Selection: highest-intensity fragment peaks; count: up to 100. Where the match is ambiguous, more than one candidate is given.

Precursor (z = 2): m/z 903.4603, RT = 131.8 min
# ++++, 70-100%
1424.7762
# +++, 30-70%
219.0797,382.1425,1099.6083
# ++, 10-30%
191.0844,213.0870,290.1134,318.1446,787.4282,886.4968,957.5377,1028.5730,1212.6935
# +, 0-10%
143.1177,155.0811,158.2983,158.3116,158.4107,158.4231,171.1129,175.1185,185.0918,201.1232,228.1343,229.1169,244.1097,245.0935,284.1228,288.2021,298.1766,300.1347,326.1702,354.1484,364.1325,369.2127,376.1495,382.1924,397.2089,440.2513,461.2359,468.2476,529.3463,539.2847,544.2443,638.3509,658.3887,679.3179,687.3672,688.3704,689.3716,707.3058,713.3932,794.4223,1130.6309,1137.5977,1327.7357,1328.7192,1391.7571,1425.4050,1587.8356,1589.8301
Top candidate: not identified

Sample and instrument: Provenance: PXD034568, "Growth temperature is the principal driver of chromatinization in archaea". The study asks what drives the large variation in nucleoid-associated protein (NAP) abundance across archaea, combining phylogenomics with quantitative proteomics. This deposit holds whole-cell extract proteomes of Methanomassiliicoccus luminyensis, used to measure relative NAP investment as a fraction of total protein. Anaerobic 10-day cultures pelleted; PreOmics iST kit lysis, sonication, Trypsin/LysC digestion; 100 µg loaded. Label-free DDA on Q Exactive with nano- or micro-flow C18 LC, positive mode, HCD top-12/top-10. Experimental condition: organism: Methanomassiliicoccus luminyensis; strain: DSM 25720; material: cells; extract: whole cell extract; time: 10 days growth. Digestion enzyme: trypsin. Peptides were fragmented with HCD and the spectra were recorded on Q Exactive.